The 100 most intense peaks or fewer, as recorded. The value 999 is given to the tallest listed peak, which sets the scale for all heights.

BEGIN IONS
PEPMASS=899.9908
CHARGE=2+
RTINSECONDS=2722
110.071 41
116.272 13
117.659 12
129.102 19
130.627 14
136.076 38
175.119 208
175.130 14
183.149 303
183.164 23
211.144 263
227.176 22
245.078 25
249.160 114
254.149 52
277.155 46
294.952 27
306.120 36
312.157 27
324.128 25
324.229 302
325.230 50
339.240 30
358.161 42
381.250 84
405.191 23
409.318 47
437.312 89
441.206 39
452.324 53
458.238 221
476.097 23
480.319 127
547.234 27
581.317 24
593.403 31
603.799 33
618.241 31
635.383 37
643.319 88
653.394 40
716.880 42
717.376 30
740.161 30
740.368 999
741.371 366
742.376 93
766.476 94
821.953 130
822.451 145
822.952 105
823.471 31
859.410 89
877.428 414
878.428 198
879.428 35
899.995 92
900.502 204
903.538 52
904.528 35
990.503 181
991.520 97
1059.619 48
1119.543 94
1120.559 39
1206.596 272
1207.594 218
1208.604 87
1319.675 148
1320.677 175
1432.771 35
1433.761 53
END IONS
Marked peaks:
- 110.071: imm. H
- 129.102: a(2)
- 175.119: y(1)
- 183.149: int PI-CO
- 211.144: int PI
- 227.176: int IL
- 254.149: b(3)
- 324.229: int PIL
- 325.230: int PIL iso1
- 437.312: int PILI
- 441.206: y(4)-NH3
- 452.324: a(5)
- 458.238: y(4)
- 480.319: b(5)
- 593.403: b(6)
- 603.799: y(11)²⁺
- 643.319: y(6)
- 716.880: y(13)²⁺
- 717.376: y(13)²⁺ iso1
- 740.368: y(7)
- 741.371: y(7) iso1
- 742.376: y(7) iso2
- 821.953: y(15)²⁺
- 822.451: y(15)²⁺ iso1
- 822.952: y(15)²⁺ iso2
- 859.410: y(8)-H2O
- 877.428: y(8)
- 878.428: y(8) iso1
- 879.428: y(8) iso2
- 899.995: precursor²⁺
- 990.503: y(9)
- 1059.619: b(10)
- 1119.543: y(10)
- 1206.596: y(11)
- 1207.594: y(11) iso1
- 1208.604: y(11) iso2
- 1319.675: y(12)
- 1320.677: y(12) iso1
- 1432.771: y(13)
Assignment: GVPILISEIHPGQPADR
Certainty: very strong, 99%
Lower-ranked matches: none
Formula: C80H131N23O24; Calculated monoisotopic mass: 1797.9737 Da; Error: -3.7 ppm; Explained intensity: 80%; Bonds covered: 12 of 16; Protein: Golgi-associated PDZ and coiled-coil motif-containing protein (GOPC, Q9HD26); Measured neutral mass: 1797.967 Da; Order not shown by the fragments: G1-V2, G12-Q13, P14-D16

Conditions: Species: Homo sapiens. The peptide ions were fragmented by HCD.